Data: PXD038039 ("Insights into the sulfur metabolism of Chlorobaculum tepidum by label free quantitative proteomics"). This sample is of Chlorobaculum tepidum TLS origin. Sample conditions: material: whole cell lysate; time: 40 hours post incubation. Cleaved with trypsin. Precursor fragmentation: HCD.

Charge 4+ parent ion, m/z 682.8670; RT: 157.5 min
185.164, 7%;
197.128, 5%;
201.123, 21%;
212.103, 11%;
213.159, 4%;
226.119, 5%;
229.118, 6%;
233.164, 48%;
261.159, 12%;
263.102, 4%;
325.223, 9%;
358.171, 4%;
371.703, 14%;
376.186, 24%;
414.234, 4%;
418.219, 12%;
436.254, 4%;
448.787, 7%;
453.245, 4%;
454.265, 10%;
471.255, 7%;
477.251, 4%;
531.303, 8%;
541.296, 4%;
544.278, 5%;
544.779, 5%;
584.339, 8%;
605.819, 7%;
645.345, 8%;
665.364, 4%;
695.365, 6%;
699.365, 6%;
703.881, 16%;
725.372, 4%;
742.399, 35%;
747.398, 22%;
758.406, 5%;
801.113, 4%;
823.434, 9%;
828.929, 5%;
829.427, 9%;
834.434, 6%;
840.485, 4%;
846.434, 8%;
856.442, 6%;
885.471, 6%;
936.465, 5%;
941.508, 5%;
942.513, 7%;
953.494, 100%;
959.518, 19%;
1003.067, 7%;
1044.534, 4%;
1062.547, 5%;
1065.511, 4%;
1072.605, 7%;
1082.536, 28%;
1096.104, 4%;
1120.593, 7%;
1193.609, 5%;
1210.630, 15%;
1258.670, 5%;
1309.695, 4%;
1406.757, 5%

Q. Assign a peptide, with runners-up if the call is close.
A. LFDIGGDKLIYSPVKEPNPNLGWR
Reliability: near certain, 99%

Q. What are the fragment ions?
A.
y3 +GWR: 418.219
y4 +L: 531.303
y5 +N: 645.345
y6 +P: 742.399
y6^2: 371.703
y7 +N: 856.442
y8 +P: 953.494
y8^2: 477.251
y9 +E: 1082.536
y10 +K: 1210.630
y10^2: 605.819
y11 +V: 1309.695
y12 +P: 1406.757
y12^2: 703.881
y13^2 +S: 747.398
y14^2 +Y: 828.929
y15^2 +I: 885.471
y20^2: 1120.593
y22^3 +DI: 823.434
b2 +LF: 261.159
b3 +D: 376.186
b8: 846.434
b9 +L: 959.518
b10 +I: 1072.605
y6-NH3: 725.372
y8-NH3: 936.465
y9-NH3: 1065.511
y10-NH3: 1193.609
b4-H2O: 471.255
b9-H2O: 941.508
a2: 233.164
internal PV: 197.128
internal DI-CO: 201.123
internal PN: 212.103
internal DI: 229.118
internal FD: 263.102
internal PVK: 325.223
internal GGDK: 358.171
internal GDKL: 414.234
internal PVKE: 454.265
internal PVKEPN: 665.364
y14^2 13C: 829.427

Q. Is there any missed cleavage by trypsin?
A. n = 2; after K8 and K15.